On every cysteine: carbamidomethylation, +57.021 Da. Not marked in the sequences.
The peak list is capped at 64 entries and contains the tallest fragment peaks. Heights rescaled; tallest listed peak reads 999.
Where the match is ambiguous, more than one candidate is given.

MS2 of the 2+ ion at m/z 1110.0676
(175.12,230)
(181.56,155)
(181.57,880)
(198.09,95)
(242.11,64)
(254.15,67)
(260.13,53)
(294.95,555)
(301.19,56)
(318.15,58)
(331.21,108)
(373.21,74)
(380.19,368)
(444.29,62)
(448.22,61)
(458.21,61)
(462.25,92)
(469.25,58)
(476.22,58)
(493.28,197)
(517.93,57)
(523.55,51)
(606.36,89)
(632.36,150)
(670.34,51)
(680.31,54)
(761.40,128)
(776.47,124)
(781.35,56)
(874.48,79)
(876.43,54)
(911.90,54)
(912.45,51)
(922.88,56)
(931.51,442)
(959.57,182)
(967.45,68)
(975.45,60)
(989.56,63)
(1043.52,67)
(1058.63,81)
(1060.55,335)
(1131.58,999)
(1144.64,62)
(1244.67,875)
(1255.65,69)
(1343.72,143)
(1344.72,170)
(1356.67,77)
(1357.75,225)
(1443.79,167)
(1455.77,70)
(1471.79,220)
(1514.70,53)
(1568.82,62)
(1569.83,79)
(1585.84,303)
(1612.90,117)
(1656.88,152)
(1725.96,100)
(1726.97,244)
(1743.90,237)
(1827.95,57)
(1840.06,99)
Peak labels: y1 +R 175.12 | y3 +GV 331.21 | y4 +M 462.25 | y5 +K(ac) 632.36 | y6 +E 761.40 | y7 +I 874.48 | y8 +G 931.51 | y9 +E 1060.55 | y10 +A 1131.58 | y11 +I 1244.67 | y12 +I 1357.75 | y13 +N 1471.79 | y14 +N 1585.84 | y15 +A 1656.88 | y16 +S 1743.90 | b5 476.22 | b10 975.45 | y9-NH3 1043.52 | y14-NH3 1568.82 | b3-H2O 198.09 | b5-H2O 458.21 | a5 448.22 | GLM(ox) internal 318.15 | y14-NH3 iso1 1569.83
Top hit: GTGLM(ox)SANNIIAEGIEK(ac)MGVR
Confidence in the match: 0.99
PTMs: oxidation on M5 and acetylation on K17
Matched intensity: 50%
Backbone bonds with an ion: 15 of 20
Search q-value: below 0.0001
Source protein: Fatty acid synthase subunit alpha (FAS2, P19097)
Measured neutral mass: 2218.121 Da
Order taken from the database: G1-M5, G19-V20

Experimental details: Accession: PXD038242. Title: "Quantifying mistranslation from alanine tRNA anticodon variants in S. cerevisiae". Species of origin: Saccharomyces cerevisiae. Experimental condition: material: cells; medium: medium lacking leucine and uracil. The digest was prepared with trypsin. Fragment spectra were generated by HCD and measured on Orbitrap Eclipse.